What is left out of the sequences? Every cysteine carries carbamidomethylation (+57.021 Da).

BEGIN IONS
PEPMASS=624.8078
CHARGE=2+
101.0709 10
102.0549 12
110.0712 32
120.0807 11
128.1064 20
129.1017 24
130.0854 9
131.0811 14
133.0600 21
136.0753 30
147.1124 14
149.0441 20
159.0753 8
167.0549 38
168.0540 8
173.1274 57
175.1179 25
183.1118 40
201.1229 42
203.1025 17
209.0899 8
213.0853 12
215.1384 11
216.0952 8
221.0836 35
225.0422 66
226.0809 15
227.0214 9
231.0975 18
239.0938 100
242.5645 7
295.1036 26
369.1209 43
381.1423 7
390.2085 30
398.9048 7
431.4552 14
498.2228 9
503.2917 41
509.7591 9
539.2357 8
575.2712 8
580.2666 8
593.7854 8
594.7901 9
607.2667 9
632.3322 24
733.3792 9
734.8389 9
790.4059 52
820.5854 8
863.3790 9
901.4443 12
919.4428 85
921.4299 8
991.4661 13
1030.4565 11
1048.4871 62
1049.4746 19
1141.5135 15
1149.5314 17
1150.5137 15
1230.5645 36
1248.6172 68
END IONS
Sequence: VTEEGTELSQR
P(correct): 99%
PTMs: none; Formula: C50H85N15O22; Precursor mass error: +1.4 ppm; Matched intensity: 37%; Bond coverage: 9 of 10; From protein: A-kinase anchor protein 9 (AKAP9, Q99996); Location: 1814-1824; Protein's organism: Homo sapiens; Precursor neutral mass: 1247.601 Da
Identified fragments:
919.44,y8
1048.49,y9
173.13,a2
790.41,y7
201.12,b2
503.29,y4
183.11,b2-18
390.21,y3
175.12,y1
632.33,y5
1149.53,y10
901.44,y8-18
102.05,imm(E)
101.07,imm(Q)
733.38,y6
498.22,b5-18
575.27,y10^2+

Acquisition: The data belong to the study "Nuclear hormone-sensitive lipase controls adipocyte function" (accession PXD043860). Origin (species): Homo sapiens. The peptides result from digestion with trypsin. Mass spectrometer: Q Exactive. Fragment m/z values are singly charged equivalents where a charge could be assigned, and as recorded otherwise.